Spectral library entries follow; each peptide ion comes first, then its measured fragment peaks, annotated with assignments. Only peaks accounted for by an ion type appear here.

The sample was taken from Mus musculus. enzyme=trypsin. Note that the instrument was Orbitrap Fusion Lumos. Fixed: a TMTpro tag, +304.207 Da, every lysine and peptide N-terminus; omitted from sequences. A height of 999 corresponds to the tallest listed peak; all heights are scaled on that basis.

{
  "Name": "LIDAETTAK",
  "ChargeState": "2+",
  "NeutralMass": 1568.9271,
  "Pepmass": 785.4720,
  "mz": [305.22, 390.30, 418.30, 451.32, 503.39, 522.36, 531.38, 623.41, 646.41, 717.45, 724.45, 818.50, 846.49, 853.50, 919.54, 924.53, 947.54, 1030.57, 1039.56, 1048.59, 1101.61, 1119.62, 1152.64],
  "intensity": [485, 448, 999, 609, 62, 438, 335, 259, 961, 290, 361, 101, 525, 225, 61, 449, 272, 124, 315, 173, 106, 129, 282],
  "assignment": ["cleaved tag", "a1", "b1", "y1", "a2", "y2", "b2", "y3", "b3", "b4", "y4", "a5", "b5", "y5", "a6", "y6", "b6", "b7-H2O", "y7", "b7", "b8-H2O", "b8", "y8"]
}
Confidence: 99%

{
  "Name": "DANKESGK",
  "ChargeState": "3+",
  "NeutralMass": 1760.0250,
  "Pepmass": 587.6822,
  "mz": [305.21, 420.24, 451.32, 491.28, 508.34, 595.37, 605.32, 724.42, 1166.67, 1341.80],
  "intensity": [960, 999, 473, 282, 524, 808, 304, 424, 268, 698],
  "assignment": ["cleaved tag", "b1", "y1", "b2", "y2", "y3", "b3", "y4", "b5", "y7"]
}
Confidence: 99%

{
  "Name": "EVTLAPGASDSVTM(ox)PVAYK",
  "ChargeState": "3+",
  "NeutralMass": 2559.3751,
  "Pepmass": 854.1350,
  "mz": [169.13, 197.13, 226.12, 249.09, 268.17, 305.21, 313.15, 406.26, 428.18, 434.26, 451.32, 533.32, 614.38, 616.36, 634.37, 685.42, 719.46, 729.45, 747.46, 784.49, 818.49, 881.54],
  "intensity": [108, 64, 78, 55, 78, 150, 60, 87, 148, 366, 365, 108, 252, 55, 232, 394, 54, 67, 428, 74, 999, 521],
  "assignment": ["int. PV-CO", "int. PV", "int. APG", "int. TM(ox)", "int. PVA", "cleaved tag", "int. PGAS", "a1", "int. PGASD", "b1", "y1", "b2", "y2", "b3-H2O", "b3", "y3", "a4", "b4-H2O", "b4", "y4", "b5", "y5"]
}
Confidence: 99%

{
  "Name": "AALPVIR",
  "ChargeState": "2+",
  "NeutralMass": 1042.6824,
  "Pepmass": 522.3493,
  "mz": [158.09, 169.13, 175.12, 197.13, 271.18, 288.20, 305.22, 310.21, 348.26, 376.25, 447.29, 467.30, 484.32, 532.38, 560.37, 580.38, 597.41, 657.43, 668.45, 728.50, 756.49],
  "intensity": [85, 64, 794, 115, 266, 82, 155, 86, 62, 178, 328, 354, 169, 77, 999, 51, 61, 167, 129, 66, 405],
  "assignment": ["y1-NH3", "int. PV-CO", "y1", "int. PV", "y2-NH3", "y2", "cleaved tag", "int. LPV", "a1", "b1", "b2", "y4-NH3", "y4", "a3", "b3", "y5-NH3", "y5", "b4", "y6", "a5", "b5"]
}
Confidence: 99%

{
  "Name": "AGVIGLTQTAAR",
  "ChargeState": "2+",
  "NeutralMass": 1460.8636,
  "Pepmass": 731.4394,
  "mz": [158.09, 175.12, 229.13, 300.17, 305.21, 317.19, 348.26, 376.25, 418.24, 433.27, 504.35, 532.34, 546.30, 645.42, 647.35, 702.45, 760.43, 815.53, 817.45, 916.58, 930.54, 1029.60, 1044.63, 1086.62],
  "intensity": [127, 999, 159, 140, 466, 212, 392, 763, 137, 506, 290, 972, 126, 546, 218, 894, 141, 465, 726, 523, 620, 210, 125, 932],
  "assignment": ["y1-NH3", "y1", "y2-NH3", "y3-NH3", "cleaved tag", "y3", "a1", "b1", "y4", "b2", "a3", "b3", "y5", "b4", "y6", "b5", "y7", "b6", "y8", "b7", "y9", "y10", "b8", "y11"]
}
Confidence: 99%